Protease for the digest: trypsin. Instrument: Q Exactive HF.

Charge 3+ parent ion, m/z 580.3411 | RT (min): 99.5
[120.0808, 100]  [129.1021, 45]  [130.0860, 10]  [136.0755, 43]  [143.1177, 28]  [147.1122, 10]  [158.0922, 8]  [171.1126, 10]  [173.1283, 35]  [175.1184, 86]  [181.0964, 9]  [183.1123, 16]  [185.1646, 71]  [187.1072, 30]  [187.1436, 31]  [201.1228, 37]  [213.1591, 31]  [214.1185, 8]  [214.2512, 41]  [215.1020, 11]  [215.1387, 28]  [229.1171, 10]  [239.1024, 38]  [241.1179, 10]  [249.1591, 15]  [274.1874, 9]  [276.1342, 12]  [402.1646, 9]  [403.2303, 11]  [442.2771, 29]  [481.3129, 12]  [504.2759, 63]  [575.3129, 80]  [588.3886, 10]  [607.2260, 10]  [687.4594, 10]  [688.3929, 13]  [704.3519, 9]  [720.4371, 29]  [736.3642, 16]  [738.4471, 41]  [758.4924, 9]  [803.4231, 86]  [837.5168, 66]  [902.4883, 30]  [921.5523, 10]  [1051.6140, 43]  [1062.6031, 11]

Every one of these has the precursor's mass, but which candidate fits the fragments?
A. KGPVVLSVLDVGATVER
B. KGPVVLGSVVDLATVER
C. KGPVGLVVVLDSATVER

Option B. Ion types: b and y; matched: 5 for A, 11 for B and 4 for C.

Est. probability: 99%
Assignments: 143.1177 -> internal LG-28, 158.0922 -> y1-17, 171.1126 -> internal LG, 173.1283 -> internal TV-28, 175.1184 -> y1, 183.1123 -> b4-17^2, 185.1646 -> internal VL-28, 187.1072 -> internal SV, 201.1228 -> internal TV, 213.1591 -> internal VL, 215.1020 -> internal VD, 229.1171 -> internal DL, 403.2303 -> y3, 481.3129 -> b5, 504.2759 -> y4, 575.3129 -> y5, 688.3929 -> y6, 720.4371 -> b8-18, 738.4471 -> b8, 803.4231 -> y7, 837.5168 -> b9, 902.4883 -> y8, 1051.6140 -> b11